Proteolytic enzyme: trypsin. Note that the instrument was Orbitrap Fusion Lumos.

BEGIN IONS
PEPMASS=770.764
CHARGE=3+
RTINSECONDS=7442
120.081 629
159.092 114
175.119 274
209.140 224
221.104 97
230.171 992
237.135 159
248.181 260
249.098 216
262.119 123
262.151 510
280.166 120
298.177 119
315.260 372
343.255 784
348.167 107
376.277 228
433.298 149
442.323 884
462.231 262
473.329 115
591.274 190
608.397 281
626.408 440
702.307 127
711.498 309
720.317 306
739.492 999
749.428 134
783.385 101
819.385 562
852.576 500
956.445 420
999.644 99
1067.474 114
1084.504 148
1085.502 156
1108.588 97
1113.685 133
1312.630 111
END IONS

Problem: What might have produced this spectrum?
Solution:
  (+229.16)-IVPSLLFNLQHVEEAESR, very strong, 99%

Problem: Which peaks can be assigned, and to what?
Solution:
immonium F: 120.08
y1: 175.12
internal HV-CO: 209.14
whole tag: 230.17
internal HV: 237.14
internal FN: 262.12
y2: 262.15
internal PSL-H2O: 280.17
internal PSL: 298.18
a1: 315.26
b1: 343.26
b2: 442.32
y4: 462.23
y5: 591.27
b4-H2O: 608.40
b4: 626.41
y6-H2O: 702.31
a5: 711.50
y6: 720.32
b5: 739.49
y7: 819.39
b6: 852.58
y8: 956.45
b7: 999.64
y9-NH3: 1067.47
y9: 1084.50
y9 isotope: 1085.50
b8: 1113.69

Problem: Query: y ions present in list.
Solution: y1, y2, y4, y5, y6, y7, y8 and y9.

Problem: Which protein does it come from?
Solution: Protein EFR3 homolog B (Efr3b, Q6ZQ18), residues 196 to 213.